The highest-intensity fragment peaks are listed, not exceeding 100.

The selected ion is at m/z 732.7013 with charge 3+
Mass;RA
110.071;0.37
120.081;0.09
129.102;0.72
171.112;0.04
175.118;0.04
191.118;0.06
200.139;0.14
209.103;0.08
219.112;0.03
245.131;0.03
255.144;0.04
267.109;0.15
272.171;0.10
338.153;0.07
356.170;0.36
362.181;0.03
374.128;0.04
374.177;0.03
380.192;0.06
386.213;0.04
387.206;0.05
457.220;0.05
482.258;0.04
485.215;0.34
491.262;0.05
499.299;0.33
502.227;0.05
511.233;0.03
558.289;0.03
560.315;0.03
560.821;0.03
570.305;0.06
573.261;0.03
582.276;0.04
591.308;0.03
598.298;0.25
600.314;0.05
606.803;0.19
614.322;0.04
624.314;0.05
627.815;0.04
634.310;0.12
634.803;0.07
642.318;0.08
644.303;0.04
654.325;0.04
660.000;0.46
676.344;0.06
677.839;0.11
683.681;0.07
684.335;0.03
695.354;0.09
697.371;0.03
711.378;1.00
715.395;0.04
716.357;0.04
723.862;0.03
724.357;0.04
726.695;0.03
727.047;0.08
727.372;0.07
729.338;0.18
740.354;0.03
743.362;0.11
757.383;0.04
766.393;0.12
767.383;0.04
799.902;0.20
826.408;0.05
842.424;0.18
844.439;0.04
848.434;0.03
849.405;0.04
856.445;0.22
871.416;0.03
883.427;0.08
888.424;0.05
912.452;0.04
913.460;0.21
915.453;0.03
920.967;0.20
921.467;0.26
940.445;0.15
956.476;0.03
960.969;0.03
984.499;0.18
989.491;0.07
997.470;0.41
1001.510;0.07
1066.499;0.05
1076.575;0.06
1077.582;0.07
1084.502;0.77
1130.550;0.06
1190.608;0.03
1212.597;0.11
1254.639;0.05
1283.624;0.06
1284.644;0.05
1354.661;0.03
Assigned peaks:
- imm H, 110.07
- imm F, 120.08
- y1, 175.12
- a2, 191.12
- internal AK, 200.14
- internal AH, 209.10
- b2, 219.11
- internal IM, 245.13
- y2-17, 255.14
- internal HE, 267.11
- y2, 272.17
- b3, 356.17
- internal HEI-18, 362.18
- internal EIM, 374.18
- internal HEI, 380.19
- y3, 386.21
- internal MLAA, 387.21
- a4, 457.22
- b4, 485.22
- y4, 499.30
- internal HEIM, 511.23
- a5, 570.31
- b11-18^2+, 591.31
- b5, 598.30
- b11^2+, 600.31
- y12^2+, 606.80
- y5, 614.32
- y13^2+, 642.32
- y19^3+, 660.00
- y14^2+, 677.84
- y20^3+, 683.68
- y6, 711.38
- precursor-18^3+, 726.70
- b6, 729.34
- b15^2+, 743.36
- y16^2+, 799.90
- y7, 826.41
- b7, 842.42
- b17^2+, 849.41
- y17^2+, 856.45
- y8, 883.43
- y18-17^2+, 912.45
- b8, 913.46
- y18^2+, 920.97
- y18^2+ isotope, 921.47
- y9, 940.45
- b9, 984.50
- y19^2+, 989.49
- y10, 997.47
- y11-18, 1066.50
- y11, 1084.50
- y12, 1212.60
- y13, 1283.62
- y14, 1354.66
Peptide: FAHEIMLAAKSGGGDPDLNPR
Posterior probability: 0.99
Elemental formula: C95H150N28O30S | Precursor mass error: +1.2 ppm | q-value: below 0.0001 | Protein: Probable transcriptional regulatory protein Amuc_0709 (Amuc_0709, B2UQ11) | Organism: Akkermansia muciniphila | Neutral mass: 2195.082 Da | Residues whose order the peaks leave open: none

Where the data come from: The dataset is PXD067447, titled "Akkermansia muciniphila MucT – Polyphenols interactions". The sample under study is from Akkermansia muciniphila ATCC BAA-835. Sample details: strain: MucT (ATCC BAA-835); material: cells; medium: basal medium; treatment: vehicle control; time: 12 h. Proteins were cut into peptides with trypsin. Peptides were fragmented with HCD and the spectra were recorded on Orbitrap Exploris 480.